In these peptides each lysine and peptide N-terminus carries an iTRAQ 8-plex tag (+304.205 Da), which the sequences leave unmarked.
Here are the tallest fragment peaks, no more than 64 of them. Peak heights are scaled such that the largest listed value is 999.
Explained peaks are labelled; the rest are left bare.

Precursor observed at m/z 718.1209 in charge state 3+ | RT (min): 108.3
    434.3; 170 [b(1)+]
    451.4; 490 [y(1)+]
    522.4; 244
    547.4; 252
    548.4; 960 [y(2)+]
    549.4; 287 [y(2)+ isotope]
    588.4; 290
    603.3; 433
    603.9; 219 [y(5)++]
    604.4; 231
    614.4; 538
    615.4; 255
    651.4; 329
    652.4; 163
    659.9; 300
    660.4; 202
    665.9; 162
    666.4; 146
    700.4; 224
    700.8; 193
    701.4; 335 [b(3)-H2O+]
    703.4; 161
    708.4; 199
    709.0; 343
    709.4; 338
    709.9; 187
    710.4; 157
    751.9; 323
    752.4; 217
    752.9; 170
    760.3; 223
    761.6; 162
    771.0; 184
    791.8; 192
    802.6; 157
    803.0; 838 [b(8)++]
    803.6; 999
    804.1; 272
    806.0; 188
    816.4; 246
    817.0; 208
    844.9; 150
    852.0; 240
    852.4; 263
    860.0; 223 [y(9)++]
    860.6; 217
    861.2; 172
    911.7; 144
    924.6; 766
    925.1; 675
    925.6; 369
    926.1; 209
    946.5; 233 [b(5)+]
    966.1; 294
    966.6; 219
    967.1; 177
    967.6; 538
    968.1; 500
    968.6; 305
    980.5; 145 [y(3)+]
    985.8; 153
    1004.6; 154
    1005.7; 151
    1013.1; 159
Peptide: EVWQVILKPK - 95%
Modifications: only the fixed ones
Elemental formula: C81[13C]21H170N23[15N]3O23
Theoretical neutral mass: 2151.3548 Da
Mass error: -6.5 ppm
Share of listed intensity explained: 21%
Backbone bonds with an ion: 5 of 9
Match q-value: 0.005
Protein: Insulin receptor substrate 1 (Irs1, P35569)
Organism: Mus musculus
Precursor neutral mass: 2151.341 Da

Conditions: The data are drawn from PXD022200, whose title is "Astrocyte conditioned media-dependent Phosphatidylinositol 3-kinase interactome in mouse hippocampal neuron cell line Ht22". Source organism: Mus musculus. The study asks which proteins bind neuronal PI3K in response to astrocyte-secreted signals. Experimental condition: strain: Ht22; material: cells; extract: PI3K p85 immunoprecipitate; mixed channels: astrocyte conditioned media x3, cell-free media x3, blocking-peptide negative control. The protease here was trypsin. MS instrument: Orbitrap Fusion | fragmentation: CID. Fragment masses are of low resolution, good to about 0.5 m/z.